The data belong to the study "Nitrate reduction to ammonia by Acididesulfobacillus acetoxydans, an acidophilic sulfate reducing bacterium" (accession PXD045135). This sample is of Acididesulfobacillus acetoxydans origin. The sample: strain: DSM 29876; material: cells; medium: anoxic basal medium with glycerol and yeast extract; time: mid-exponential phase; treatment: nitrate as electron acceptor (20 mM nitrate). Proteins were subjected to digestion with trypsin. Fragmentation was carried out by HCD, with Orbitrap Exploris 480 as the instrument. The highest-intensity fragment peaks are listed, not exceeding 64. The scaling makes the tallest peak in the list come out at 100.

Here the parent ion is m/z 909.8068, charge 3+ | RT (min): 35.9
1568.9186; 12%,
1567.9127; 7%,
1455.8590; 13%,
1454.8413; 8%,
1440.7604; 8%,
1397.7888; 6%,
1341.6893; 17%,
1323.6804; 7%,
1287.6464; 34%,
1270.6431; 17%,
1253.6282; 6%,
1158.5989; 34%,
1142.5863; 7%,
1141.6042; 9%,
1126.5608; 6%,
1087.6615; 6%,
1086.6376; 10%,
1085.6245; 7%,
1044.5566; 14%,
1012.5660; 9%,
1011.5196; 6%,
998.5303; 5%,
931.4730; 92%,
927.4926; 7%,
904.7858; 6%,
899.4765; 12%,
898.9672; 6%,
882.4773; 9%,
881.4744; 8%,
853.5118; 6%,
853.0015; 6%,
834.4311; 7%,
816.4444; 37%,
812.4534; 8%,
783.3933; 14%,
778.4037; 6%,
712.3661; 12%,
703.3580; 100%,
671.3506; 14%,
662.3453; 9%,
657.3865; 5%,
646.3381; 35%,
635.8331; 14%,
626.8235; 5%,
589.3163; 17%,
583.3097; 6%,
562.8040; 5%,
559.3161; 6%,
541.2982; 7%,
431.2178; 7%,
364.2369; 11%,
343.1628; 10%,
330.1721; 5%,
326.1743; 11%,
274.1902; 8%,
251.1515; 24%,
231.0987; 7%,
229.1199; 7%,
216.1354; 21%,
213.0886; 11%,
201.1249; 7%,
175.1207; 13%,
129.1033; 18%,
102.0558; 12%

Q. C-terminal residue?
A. That is arginine (R).

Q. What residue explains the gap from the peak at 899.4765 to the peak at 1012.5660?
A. The gap comes to 113.0895. The residue that fits is leucine or isoleucine (L/I), residue mass 113.0841.

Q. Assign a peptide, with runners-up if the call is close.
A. ETISKPGVSLEEAVENIDIGGPSMVR [0.99]

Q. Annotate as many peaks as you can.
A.
m/z 102.0558: a1
m/z 175.1207: y1
m/z 201.1249: int(IS)
m/z 213.0886: b2-18
m/z 216.1354: int(SK)
m/z 229.1199: int(VE)
m/z 231.0987: b2
m/z 274.1902: y2
m/z 326.1743: b3-18
m/z 343.1628: int(VEN)
m/z 431.2178: b4
m/z 541.2982: b5-18
m/z 559.3161: b5
m/z 562.8040: b11-17^2
m/z 583.3097: int(PGVSLE)
m/z 589.3163: y5
m/z 626.8235: b12-18^2
m/z 635.8331: b12^2
m/z 646.3381: y6
m/z 662.3453: b13-18^2
m/z 671.3506: b13^2
m/z 703.3580: y7
m/z 712.3661: b14-17^2
m/z 812.4534: b8
m/z 816.4444: y8
m/z 881.4744: b9-18
m/z 898.9672: b17^2
m/z 899.4765: b9
m/z 931.4730: y9
m/z 1012.5660: b10
m/z 1044.5566: y10
m/z 1141.6042: b11
m/z 1158.5989: y11
m/z 1253.6282: b12-17
m/z 1270.6431: b12
m/z 1287.6464: y12
m/z 1323.6804: b13-18
m/z 1341.6893: b13
m/z 1440.7604: b14

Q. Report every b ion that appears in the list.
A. b2, b4, b5, b8, b9, b10, b11, b12, b13, b14 and b17.

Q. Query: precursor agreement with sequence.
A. Taking 909.8005 as the calculated m/z, the error equals +6.9 ppm.